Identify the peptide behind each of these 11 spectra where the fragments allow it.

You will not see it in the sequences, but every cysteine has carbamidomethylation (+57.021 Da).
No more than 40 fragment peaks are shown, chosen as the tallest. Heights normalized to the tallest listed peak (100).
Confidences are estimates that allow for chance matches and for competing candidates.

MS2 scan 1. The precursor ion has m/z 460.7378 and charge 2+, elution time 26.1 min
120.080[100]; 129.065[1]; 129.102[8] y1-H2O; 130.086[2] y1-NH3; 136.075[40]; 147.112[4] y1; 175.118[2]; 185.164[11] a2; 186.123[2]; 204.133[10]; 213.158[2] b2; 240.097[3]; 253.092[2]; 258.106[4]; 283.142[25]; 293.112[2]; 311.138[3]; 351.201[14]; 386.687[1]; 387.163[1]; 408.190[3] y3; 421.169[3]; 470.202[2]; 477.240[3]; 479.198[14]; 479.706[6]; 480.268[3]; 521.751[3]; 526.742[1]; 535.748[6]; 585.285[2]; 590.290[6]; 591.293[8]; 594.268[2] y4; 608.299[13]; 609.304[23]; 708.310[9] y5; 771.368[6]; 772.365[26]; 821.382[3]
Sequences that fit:
- VINWCTK (90%)
Modifications: only the fixed ones; Bonds covered: 4 of 6; Organism: Caenorhabditis elegans

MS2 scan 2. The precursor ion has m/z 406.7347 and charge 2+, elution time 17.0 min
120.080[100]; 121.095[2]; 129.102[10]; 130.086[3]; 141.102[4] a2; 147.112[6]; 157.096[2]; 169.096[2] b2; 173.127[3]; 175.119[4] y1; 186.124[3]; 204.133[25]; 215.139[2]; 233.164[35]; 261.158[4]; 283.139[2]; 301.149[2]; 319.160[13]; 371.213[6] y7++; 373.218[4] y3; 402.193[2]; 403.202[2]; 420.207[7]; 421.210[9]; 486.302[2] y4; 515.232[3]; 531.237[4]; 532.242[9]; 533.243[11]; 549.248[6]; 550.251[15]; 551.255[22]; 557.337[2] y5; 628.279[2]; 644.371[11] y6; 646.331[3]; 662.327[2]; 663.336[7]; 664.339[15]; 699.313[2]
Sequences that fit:
- APSALPTR (90%)
Modifications: none; Bonds covered: 6 of 7; Organism: Caenorhabditis elegans

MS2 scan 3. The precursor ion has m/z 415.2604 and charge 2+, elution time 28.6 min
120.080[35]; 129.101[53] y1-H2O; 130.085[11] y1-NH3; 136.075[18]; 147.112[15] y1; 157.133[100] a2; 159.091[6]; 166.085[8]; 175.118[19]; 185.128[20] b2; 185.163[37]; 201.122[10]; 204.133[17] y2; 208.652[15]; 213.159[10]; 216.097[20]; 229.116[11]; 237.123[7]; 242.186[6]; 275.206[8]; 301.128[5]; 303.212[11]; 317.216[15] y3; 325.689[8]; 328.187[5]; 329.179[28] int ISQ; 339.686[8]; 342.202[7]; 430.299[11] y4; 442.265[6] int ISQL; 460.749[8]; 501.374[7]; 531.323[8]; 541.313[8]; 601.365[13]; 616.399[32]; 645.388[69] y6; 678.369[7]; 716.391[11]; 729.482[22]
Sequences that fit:
- AISQLIGK (85%)
Modifications: none; Bonds covered: 5 of 7; Organism: Caenorhabditis elegans

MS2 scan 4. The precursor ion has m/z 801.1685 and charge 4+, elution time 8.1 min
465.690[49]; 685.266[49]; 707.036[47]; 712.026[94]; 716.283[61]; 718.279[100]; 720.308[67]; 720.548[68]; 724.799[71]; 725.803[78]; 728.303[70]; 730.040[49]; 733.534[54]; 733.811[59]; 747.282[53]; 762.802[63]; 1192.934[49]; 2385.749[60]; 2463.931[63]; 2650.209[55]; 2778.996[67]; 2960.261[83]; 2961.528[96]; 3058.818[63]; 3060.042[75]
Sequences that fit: none found

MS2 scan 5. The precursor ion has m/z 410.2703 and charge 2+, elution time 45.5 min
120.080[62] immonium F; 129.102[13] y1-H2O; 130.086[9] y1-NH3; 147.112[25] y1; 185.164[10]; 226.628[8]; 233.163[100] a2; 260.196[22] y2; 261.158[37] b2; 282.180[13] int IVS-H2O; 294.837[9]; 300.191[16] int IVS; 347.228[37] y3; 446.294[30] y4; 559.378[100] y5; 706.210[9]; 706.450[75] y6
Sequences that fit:
- IFIVSLK (98%)
Modifications: none; Bonds covered: 6 of 6; Organism: Caenorhabditis elegans

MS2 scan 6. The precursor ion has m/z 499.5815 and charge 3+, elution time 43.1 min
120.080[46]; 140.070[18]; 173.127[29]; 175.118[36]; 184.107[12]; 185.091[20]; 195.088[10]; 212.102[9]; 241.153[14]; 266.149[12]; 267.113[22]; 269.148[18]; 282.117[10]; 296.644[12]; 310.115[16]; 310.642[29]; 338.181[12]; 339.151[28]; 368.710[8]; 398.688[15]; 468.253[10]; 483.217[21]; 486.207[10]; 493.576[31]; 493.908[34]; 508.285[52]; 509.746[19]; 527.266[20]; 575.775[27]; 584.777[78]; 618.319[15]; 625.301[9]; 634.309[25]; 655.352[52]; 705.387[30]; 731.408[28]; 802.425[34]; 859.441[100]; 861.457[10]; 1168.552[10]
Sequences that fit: not identified

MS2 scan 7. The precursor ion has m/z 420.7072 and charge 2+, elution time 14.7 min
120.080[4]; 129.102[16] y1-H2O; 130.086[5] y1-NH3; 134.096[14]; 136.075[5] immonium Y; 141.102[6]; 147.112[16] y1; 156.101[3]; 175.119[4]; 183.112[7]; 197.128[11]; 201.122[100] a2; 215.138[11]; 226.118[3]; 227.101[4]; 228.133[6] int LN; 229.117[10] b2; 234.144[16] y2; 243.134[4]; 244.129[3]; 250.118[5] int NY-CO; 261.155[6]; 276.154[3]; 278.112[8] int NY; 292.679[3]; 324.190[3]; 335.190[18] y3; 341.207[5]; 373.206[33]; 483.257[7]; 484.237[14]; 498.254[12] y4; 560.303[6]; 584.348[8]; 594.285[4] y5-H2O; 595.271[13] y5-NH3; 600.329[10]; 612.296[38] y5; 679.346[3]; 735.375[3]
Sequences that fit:
- DLNYTSK (95%)
Modifications: none; Bonds covered: 5 of 6; Organism: Caenorhabditis elegans

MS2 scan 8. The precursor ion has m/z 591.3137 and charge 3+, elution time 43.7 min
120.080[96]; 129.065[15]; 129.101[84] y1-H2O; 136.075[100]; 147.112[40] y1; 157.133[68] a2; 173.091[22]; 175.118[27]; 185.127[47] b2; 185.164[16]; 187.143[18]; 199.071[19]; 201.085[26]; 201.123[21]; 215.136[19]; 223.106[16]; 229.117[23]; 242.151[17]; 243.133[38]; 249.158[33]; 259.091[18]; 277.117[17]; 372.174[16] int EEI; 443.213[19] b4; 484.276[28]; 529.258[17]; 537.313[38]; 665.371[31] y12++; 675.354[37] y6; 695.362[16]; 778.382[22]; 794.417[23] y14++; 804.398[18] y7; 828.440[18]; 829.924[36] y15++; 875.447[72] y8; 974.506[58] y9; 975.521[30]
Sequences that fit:
- IAEEIELVAEAEKAEK (99%)
Modifications: none; Bonds covered: 8 of 15; Organism: Caenorhabditis elegans

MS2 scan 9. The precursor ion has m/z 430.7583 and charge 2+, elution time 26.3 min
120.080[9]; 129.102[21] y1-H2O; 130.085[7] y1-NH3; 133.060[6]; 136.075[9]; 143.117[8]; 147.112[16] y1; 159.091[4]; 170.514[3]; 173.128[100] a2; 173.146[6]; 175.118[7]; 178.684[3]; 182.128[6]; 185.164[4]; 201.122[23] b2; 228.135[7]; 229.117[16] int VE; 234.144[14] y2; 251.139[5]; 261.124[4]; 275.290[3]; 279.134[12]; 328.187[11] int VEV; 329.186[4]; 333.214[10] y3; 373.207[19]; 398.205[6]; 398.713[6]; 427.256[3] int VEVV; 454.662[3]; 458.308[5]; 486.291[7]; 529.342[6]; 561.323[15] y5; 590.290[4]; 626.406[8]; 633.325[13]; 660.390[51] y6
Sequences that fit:
- SIVEVVSK (80%)

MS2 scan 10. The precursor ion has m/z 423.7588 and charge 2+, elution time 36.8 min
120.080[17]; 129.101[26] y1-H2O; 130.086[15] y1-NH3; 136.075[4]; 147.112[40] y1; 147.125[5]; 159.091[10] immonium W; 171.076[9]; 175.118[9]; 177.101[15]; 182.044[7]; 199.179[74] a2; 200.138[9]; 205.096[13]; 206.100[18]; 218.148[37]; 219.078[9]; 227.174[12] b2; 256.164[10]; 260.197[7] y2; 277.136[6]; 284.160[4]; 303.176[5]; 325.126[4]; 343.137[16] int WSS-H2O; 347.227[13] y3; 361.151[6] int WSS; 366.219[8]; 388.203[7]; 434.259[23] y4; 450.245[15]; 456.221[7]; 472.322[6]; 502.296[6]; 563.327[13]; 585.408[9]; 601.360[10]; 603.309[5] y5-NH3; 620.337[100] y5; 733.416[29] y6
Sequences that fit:
- IIWSSIK (98%)
Modifications: none; Bonds covered: 6 of 6; Organism: Caenorhabditis elegans

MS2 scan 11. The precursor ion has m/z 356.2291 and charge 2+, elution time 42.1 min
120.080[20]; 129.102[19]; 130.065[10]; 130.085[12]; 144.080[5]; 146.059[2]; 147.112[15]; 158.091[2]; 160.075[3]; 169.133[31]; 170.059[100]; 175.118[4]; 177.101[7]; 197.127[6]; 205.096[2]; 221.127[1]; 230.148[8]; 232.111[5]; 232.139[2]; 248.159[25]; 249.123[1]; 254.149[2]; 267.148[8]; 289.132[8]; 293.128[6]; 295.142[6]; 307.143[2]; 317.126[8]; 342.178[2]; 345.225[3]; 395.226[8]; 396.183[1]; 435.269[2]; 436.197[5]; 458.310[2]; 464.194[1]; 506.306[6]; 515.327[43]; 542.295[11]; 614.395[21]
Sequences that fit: no confident match

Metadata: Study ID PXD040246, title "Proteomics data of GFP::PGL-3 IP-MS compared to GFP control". Sampled organism(s): Caenorhabditis elegans. Sample details: material: embryos; treatment: heat stress (26 °C); extract: GFP-Trap immunoprecipitation. The peptides come from proteins digested with trypsin. The spectra come from Orbitrap Exploris 480, and fragmentation was by HCD.